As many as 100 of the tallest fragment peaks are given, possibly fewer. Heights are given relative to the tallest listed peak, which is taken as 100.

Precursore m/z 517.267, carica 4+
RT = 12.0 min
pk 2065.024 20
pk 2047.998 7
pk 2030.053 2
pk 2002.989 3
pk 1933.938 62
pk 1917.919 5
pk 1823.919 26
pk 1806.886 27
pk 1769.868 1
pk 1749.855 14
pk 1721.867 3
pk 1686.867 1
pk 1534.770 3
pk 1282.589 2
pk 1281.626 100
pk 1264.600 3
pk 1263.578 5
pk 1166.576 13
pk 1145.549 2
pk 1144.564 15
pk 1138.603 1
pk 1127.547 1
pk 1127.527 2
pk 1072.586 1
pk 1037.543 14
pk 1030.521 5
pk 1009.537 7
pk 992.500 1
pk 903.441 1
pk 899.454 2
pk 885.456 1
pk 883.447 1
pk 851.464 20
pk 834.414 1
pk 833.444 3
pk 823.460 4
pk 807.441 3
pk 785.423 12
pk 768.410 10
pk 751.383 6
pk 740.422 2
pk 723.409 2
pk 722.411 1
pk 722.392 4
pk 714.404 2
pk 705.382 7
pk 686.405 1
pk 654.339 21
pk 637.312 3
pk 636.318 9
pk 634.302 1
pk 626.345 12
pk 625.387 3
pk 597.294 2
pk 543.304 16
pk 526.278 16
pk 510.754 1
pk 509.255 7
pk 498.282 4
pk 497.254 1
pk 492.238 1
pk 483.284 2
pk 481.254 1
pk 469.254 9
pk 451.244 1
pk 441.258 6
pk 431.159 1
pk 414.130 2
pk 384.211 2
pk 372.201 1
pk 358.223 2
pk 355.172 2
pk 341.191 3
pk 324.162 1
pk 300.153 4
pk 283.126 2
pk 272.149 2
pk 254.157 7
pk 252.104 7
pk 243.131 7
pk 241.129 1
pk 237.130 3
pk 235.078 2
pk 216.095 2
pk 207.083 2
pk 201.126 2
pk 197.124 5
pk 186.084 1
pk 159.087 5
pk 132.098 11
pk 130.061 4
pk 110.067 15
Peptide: HNTRITQWEDPRSQGQL
Confidence in the match: almost certain, 99%
Modifications: none; Share of listed intensity explained: 56%; Cleavages seen: 11 of 16; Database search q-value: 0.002; From protein: E3 ubiquitin-protein ligase Itchy homolog (ITCH, Q96J02); Position in protein: 459-475; Stretches of unproven order: H1-N2, T3-R4, I5-T6, P11-R12, S13-Q14
Ions assigned: a(1) = 110.067; y(1) = 132.098; b(2)-NH3 = 235.078; y(2)-NH3 = 243.131; b(2) = 252.104; y(3)-NH3 = 300.153; internal PRS = 341.191; internal NTR = 372.201; y(7)-H2O 2+ = 384.211; internal WED = 431.159; internal PRSQ = 469.254; b(4)-NH3 = 492.238; b(4) = 509.255; b(8)-NH3 2+ = 510.754; internal PRSQG = 526.278; internal PRSQGQ = 654.339; b(6)-H2O = 705.382; b(6) = 723.409; y(7)-NH3 = 768.410; y(7) = 785.423; a(7) = 823.460; b(7)-H2O = 833.444; b(7)-NH3 = 834.414; b(7) = 851.464; y(8)-NH3 = 883.447; y(15)-NH3 2+ = 899.454; a(8) = 1009.537; b(8) = 1037.543; b(9) = 1166.576; b(10)-H2O = 1263.578; b(10)-NH3 = 1264.600; b(10) = 1281.626; b(12) = 1534.770; a(14) = 1721.867; b(14) = 1749.855; b(15) = 1806.886; b(16)-NH3 = 1917.919

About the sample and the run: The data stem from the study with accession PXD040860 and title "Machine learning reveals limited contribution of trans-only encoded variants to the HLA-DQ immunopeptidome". Source species: Homo sapiens. Sample details: run type: fraction series; strain: IHW09061; material: HLA-homozygous B lymphoblastoid cells; medium: RPMI with 15% fetal bovine serum and sodium pyruvate; extract: HLA-DQ-bound peptides (SPVL3 antibody affinity eluate); fraction: RP-HPLC fraction 19. No digest: the peptides were measured without adding a protease. The spectra were recorded on TripleTOF 5600.